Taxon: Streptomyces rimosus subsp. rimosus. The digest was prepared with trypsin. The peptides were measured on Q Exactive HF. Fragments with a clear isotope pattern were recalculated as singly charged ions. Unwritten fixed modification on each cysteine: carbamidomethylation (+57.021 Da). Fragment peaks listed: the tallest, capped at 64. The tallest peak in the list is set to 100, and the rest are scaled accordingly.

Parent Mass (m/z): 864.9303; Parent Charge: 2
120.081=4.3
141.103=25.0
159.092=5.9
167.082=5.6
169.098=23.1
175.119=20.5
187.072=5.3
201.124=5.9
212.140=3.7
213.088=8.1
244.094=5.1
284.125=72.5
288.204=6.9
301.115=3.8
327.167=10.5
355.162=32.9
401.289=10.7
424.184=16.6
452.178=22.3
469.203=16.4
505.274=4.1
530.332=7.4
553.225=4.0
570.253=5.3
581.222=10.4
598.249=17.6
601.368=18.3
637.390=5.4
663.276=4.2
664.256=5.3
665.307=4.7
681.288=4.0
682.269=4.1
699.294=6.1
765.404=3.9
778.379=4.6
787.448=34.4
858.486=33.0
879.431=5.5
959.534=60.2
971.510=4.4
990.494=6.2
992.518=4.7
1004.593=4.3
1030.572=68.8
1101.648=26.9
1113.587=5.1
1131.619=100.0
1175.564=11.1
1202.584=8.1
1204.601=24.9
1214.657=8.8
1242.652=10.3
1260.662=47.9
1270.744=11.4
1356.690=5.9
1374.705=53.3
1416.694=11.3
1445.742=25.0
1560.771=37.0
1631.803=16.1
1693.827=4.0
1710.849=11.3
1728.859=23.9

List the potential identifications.
PADANETATAWAEILR 99%

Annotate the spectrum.
141.103 → a2
159.092 → Imm-W
169.098 → b2
175.119 → y1
187.072 → int(AD)
244.094 → int(NE)
284.125 → b3
288.204 → y2
301.115 → int(DAN)
327.167 → a4
355.162 → b4
401.289 → y3
452.178 → b5-17
469.203 → b5
530.332 → y4
570.253 → a6
581.222 → b6-17
598.249 → b6
601.368 → y5
681.288 → b7-18
682.269 → b7-17
699.294 → b7
787.448 → y6
858.486 → y7
959.534 → y8
1030.572 → y9
1131.619 → y10
1242.652 → y11-18
1260.662 → y11
1356.690 → y12-18
1374.705 → y12
1445.742 → y13
1560.771 → y14
1631.803 → y15
1728.859 → p